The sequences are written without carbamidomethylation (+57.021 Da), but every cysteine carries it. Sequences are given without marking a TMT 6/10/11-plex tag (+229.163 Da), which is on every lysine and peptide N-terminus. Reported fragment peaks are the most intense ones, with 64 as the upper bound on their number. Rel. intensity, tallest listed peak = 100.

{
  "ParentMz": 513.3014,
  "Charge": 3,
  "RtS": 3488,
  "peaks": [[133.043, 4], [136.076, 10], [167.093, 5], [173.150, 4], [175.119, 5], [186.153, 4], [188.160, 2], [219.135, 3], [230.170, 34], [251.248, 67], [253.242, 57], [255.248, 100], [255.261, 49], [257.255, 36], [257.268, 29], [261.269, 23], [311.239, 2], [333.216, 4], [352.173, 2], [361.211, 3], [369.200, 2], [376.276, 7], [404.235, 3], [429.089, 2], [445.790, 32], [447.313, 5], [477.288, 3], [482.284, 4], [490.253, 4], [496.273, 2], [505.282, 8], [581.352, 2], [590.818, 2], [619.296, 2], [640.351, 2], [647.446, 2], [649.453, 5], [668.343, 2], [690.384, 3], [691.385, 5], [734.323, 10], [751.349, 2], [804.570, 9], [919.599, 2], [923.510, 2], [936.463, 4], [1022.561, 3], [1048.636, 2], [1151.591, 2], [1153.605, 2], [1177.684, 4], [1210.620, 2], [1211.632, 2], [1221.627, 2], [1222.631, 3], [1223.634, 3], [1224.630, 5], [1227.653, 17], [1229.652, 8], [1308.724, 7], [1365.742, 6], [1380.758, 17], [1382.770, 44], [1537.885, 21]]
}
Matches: {"MEEDKAK": 0.90}
Mods: only the fixed ones; Molecular formula: C58[13C]12H119N12[15N]3O20S; Precursor error: +2.2 ppm; Intensity explained: 15%; Bonds covered: 6 of 6; Organism: Cyprinodon variegatus
Annotated peaks:
376.276	y1
447.313	y2
804.570	y3
919.599	y4
1048.636	y5
1177.684	y6
361.211	b1
490.253	b2
619.296	b3
734.323	b4
333.216	a1
1537.885	parent
230.170	whole tag

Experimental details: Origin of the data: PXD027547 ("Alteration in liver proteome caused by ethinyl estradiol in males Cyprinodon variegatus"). Taxonomy: Cyprinodon variegatus. The sample: run type: fraction series; material: liver; sex: male; TMT mix: 5 ethinyl estradiol 100 ng/L pools and 5 solvent control (DMSO) pools; time: 7 days exposure. Protease: trypsin. The instrument used was LTQ Orbitrap Elite.